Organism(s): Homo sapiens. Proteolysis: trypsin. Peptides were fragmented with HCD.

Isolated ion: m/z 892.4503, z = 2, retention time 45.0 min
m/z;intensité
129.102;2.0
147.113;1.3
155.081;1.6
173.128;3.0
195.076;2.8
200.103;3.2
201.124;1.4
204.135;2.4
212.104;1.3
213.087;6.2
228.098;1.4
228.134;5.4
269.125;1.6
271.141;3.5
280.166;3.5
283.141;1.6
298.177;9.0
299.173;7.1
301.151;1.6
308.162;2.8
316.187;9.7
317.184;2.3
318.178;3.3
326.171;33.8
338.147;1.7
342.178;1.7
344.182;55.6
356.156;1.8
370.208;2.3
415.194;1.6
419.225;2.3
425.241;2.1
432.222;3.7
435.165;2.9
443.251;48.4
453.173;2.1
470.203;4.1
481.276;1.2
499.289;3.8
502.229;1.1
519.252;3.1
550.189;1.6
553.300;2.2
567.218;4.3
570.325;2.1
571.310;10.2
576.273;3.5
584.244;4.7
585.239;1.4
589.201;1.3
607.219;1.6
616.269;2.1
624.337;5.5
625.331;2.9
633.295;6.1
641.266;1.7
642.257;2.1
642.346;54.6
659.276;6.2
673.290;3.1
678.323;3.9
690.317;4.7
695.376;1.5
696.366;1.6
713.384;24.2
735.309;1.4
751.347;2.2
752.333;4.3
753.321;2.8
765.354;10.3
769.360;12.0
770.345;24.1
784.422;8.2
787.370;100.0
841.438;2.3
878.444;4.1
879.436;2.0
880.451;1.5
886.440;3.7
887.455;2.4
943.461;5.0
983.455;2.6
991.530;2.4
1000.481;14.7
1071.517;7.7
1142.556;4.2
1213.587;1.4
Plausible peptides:
* (+42.01)-TSIVQAAAGGVPGGGSNNGK: 0.99
Chemical formula: C73H122N24O28
Share of listed intensity explained: 83%
Protein's organism: Homo sapiens
Interpreted peaks: y9 (787.370); b3 (344.182); b6 (642.346); b4 (443.251); b3-H2O (326.171); b7 (713.384); y9-NH3 (770.345); y12 (1000.481); y9-H2O (769.360); b5 (571.310); a3 (316.187); b8 (784.422); y13 (1071.517); int. VQA (299.173); b2-H2O (213.087); y7 (633.295); b6-H2O (624.337); int. VQ (228.134); y11 (943.461); y8 (690.317); y14 (1142.556); int. PGGGSN (470.203); y10 (886.440); y4 (432.222); int. QAA (271.141); y6 (576.273); y3 (318.178); int. QA (200.103); y8-NH3 (673.290); y5 (519.252); int. SI-CO (173.128); y12-NH3 (983.455); y2 (204.135); b9 (841.438); int. VQAA (370.208); b5-H2O (553.300); y7-NH3 (616.269); b4-H2O (425.241); y1-H2O (129.102); int. PGGGS (356.156); int. QAAA (342.178); y4-NH3 (415.194); y3-NH3 (301.151); int. PGGG (269.125); int. PG (155.081); b7-H2O (695.376); b10-H2O (880.451); int. SI (201.124); y15 (1213.587); y1 (147.113); int. PGG (212.104); y5-NH3 (502.229)